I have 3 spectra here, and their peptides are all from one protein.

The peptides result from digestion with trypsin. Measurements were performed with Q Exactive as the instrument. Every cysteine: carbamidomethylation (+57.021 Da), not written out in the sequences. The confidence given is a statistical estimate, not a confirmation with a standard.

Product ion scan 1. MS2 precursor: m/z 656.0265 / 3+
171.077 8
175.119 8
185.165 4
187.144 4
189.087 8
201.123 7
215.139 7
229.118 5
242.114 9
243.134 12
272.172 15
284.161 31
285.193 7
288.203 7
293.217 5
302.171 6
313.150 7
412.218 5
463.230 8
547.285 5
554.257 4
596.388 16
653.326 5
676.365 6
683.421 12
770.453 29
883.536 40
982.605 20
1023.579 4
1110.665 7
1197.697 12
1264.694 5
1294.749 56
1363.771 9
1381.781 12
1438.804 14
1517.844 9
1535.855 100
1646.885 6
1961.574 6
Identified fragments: {"y1": 175.119, "y2": 272.172, "y5": 596.388, "y6": 683.421, "y7": 770.453, "y8": 883.536, "y9": 982.605, "y10": 1110.665, "y11": 1197.697, "y12": 1294.749, "y13": 1381.781, "y14": 1438.804, "y15": 1535.855, "b2": 189.087, "b3": 302.171, "y13-H2O": 1363.771, "y15-H2O": 1517.844, "y16-H2O": 1646.885, "b2-H2O": 171.077, "b3-H2O": 284.161, "TL-CO internal": 187.144, "LS internal": 201.123, "TL internal": 215.139, "PGS internal": 242.114, "LE internal": 243.134, "PSQ internal": 313.150, "PSQV internal": 412.218, "PGSPSQ internal": 554.257}
First choice: STLEPGSPSQVLSSPKVPR, almost certain

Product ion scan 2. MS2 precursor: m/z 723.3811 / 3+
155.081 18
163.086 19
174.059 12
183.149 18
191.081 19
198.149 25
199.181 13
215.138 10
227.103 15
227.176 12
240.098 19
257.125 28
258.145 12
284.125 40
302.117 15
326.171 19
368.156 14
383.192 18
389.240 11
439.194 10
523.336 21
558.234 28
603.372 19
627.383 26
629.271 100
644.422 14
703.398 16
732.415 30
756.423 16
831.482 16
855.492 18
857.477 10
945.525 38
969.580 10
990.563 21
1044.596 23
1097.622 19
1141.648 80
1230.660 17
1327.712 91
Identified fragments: {"y3": 389.240, "y5": 603.372, "y6": 732.415, "y7": 831.482, "y8": 945.525, "y9": 1044.596, "y11": 1230.660, "y12": 1327.712, "b1": 174.059, "b2": 302.117, "b4": 558.234, "b5": 629.271, "y2-H2O": 258.145, "PG internal": 155.081, "LL-CO internal": 199.181, "TL internal": 215.138, "LL internal": 227.176, "QQ internal": 257.125, "PGE internal": 284.125, "VPGE internal": 383.192}
First choice: [Acetyl]-MQQQALVPGEVNVETLLEK, almost certain

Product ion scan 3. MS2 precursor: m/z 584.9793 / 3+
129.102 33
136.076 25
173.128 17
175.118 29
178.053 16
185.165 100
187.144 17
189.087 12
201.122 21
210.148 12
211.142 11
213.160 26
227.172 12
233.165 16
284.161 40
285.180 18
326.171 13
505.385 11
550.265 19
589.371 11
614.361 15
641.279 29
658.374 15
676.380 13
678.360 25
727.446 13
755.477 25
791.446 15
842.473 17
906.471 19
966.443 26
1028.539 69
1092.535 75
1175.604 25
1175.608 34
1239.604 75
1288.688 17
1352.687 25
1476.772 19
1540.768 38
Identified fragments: {"y1": 175.118, "y4": 550.265, "y5": 678.360, "y6": 791.446, "y7": 906.471, "y9": 1092.535, "y10": 1239.604, "y11": 1352.687, "y13": 1540.768, "b2": 213.160, "y5-CH4SO": 614.361, "y6-CH4SO": 727.446, "y7-CH4SO": 842.473, "y9-CH4SO": 1028.539, "y10-CH4SO": 1175.604, "y11-CH4SO": 1288.688, "y13-CH4SO": 1476.772, "a2": 185.165, "ST internal": 189.087}
First choice: LVSTLFGEDLKVM[Oxidation]ER, almost certain

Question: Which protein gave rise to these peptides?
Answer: Gamma-tubulin complex component (LOC112290340, A0A7I4F3G3, Physcomitrium patens).

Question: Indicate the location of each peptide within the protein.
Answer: MQQQALVPGEVNVETLLEK (1-19), STLEPGSPSQVLSSPKVPR (327-345), LVSTLFGEDLKVMER (737-751).

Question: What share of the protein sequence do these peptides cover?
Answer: The coverage comes to 53 of 1176 residues, or 5%.